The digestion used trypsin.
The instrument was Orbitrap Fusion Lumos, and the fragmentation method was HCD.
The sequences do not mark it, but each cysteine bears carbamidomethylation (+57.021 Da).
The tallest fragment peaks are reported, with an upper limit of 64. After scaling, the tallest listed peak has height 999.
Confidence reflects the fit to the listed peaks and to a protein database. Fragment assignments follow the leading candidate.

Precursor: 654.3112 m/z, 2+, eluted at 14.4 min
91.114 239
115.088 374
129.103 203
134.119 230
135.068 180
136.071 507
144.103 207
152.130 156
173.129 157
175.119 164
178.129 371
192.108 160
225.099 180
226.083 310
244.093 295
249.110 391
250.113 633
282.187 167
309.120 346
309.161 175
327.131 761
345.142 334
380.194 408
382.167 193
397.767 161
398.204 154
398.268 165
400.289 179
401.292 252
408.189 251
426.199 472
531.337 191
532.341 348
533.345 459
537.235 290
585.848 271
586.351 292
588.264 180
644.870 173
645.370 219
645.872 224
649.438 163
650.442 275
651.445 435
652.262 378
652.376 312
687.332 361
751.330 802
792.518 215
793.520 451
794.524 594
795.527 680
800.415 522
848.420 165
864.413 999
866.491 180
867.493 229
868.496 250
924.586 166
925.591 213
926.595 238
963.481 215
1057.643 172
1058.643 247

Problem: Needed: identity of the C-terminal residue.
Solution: That is lysine (K).

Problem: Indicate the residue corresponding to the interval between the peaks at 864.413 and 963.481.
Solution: The gap amounts to 99.068; the matching residue is valine (V) at residue mass 99.068.

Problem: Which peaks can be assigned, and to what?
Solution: [(129.103, "y1-H2O"), (226.083, "b2-H2O"), (244.093, "b2"), (327.131, "b3-H2O"), (345.142, "b3"), (426.199, "b4-H2O"), (537.235, "y5"), (588.264, "y6-CH4SO"), (652.262, "y6"), (687.332, "y7-CH4SO"), (751.330, "y7"), (800.415, "y8-CH4SO"), (864.413, "y8"), (963.481, "y9")]

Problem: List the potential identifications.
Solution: ENTVIVDGM(ox)GEK [near certain]

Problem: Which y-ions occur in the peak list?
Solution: y5, y6, y7, y8 and y9.

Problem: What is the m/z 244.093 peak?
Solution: The ion b2 accounts for m/z 244.093: the first 2 residues (EN), charge 1+.

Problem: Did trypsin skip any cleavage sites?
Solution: No.